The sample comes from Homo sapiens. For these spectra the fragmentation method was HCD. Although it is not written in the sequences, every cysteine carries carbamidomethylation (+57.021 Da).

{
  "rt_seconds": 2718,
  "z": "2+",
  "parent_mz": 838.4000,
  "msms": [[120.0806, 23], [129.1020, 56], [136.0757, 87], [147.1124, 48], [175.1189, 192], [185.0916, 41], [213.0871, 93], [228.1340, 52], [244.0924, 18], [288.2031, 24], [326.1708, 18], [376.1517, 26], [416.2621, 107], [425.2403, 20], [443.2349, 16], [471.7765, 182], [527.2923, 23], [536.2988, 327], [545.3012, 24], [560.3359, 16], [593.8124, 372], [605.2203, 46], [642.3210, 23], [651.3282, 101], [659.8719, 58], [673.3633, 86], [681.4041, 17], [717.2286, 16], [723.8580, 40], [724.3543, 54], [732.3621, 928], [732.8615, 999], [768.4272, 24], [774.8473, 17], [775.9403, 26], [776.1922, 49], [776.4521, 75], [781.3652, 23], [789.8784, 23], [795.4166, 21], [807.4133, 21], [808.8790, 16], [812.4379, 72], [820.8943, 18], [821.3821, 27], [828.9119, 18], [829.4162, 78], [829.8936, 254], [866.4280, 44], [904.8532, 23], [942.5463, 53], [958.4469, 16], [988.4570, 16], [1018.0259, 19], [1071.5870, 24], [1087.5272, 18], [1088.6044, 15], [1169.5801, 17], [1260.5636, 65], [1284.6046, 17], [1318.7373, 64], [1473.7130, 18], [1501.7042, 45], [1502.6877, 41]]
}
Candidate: PDYNDEIRQEQLR (good)
Mods: none | Chemical formula: C70H110N22O26 | Precursor mass error: -6.4 ppm | Matched intensity: 78% | Bond coverage: 11 of 12 | Observed mass: 1674.785 Da
Ion assignments:
| m/z | ion |
|---|---|
| 175.12 | y1 |
| 288.20 | y2 |
| 416.26 | y3 |
| 545.30 | y4 |
| 673.36 | y5 |
| 942.55 | y7 |
| 471.78 | y7²⁺ |
| 1071.59 | y8 |
| 536.30 | y8²⁺ |
| 593.81 | y9²⁺ |
| 732.36 | y11²⁺ |
| 789.88 | y12²⁺ |
| 213.09 | b2 |
| 376.15 | b3 |
| 605.22 | b5 |
| 1501.70 | b12 |
| 527.29 | y4-H2O |
| 812.44 | y6-NH3 |
| 1169.58 | y9-NH3 |
| 642.32 | y10-NH3²⁺ |
| 723.86 | y11-NH3²⁺ |
| 781.37 | y12-NH3²⁺ |
| 185.09 | a2 |
| 829.89 | prec-NH3²⁺ |
| 136.08 | imm. Y |
| 724.35 | y11-NH3²⁺ iso1 |
| 732.86 | y11²⁺ iso1 |